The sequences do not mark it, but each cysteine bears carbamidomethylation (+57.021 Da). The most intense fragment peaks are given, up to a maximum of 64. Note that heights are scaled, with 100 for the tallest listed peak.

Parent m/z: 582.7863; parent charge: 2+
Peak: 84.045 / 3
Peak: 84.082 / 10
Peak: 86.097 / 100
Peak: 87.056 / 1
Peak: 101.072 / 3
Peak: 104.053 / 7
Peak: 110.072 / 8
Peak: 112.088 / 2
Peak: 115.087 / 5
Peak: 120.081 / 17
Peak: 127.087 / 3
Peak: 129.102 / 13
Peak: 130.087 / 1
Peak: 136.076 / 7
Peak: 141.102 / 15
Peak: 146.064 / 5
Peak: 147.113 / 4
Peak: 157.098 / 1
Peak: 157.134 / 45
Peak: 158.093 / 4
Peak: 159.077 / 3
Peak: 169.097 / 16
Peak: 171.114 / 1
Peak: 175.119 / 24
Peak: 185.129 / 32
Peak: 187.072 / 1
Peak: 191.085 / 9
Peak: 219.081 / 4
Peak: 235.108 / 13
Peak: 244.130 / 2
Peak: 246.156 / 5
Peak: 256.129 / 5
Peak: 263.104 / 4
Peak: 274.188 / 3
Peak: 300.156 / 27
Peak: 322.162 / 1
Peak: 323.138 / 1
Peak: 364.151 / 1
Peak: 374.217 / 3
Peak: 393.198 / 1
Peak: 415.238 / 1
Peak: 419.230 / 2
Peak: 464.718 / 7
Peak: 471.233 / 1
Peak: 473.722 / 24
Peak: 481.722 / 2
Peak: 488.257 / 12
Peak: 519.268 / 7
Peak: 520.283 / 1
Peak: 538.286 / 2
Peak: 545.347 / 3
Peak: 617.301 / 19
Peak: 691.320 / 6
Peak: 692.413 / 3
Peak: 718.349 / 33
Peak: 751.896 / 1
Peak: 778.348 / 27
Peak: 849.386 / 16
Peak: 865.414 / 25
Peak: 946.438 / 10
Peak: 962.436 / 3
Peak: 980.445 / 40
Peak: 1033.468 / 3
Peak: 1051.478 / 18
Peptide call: LADFTENQAR
Posterior probability: 0.99
Other possibilities: -
PTMs: none
Monoisotopic mass: 1163.5571 Da
Precursor mass error: +0.8 ppm
Share of listed intensity explained: 65%
Cleavages seen: 9 of 9
Matched peaks: {"86.097": "Imm-L/I", "157.134": "a2", "980.445": "y8", "718.349": "y6", "185.129": "b2", "300.156": "b3", "865.414": "y7", "175.119": "y1", "617.301": "y5", "1051.478": "y9", "120.081": "Imm-F", "235.108": "internal DF-CO", "488.257": "y4", "246.156": "y2", "158.093": "y1-NH3", "263.104": "internal DF", "374.217": "y3", "84.045": "Imm-E-H2O", "1033.468": "y9-H2O", "101.072": "Imm-Q", "962.436": "y8-H2O", "159.077": "internal AD-CO", "112.088": "Imm-R-NH3", "481.722": "y8-H2O++", "471.233": "y4-NH3", "187.072": "internal AD", "87.056": "Imm-N", "364.151": "internal DFT"}
Probably co-isolated: MSPASGDSAWR, 2+, precursor 582.76. Ions: b2 219.081, y4 519.268, y6 691.320, y7 778.348, y8 849.386, y9 946.438

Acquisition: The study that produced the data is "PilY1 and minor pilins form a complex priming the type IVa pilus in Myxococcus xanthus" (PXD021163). Origin (species): Myxococcus xanthus DK 1622. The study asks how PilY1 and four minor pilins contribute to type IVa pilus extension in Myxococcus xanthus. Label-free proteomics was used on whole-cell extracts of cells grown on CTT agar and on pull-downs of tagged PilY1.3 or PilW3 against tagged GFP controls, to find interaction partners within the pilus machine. The sample: strain: DK1622 derivative. Digestion was done with trypsin. Spectra from Q Exactive.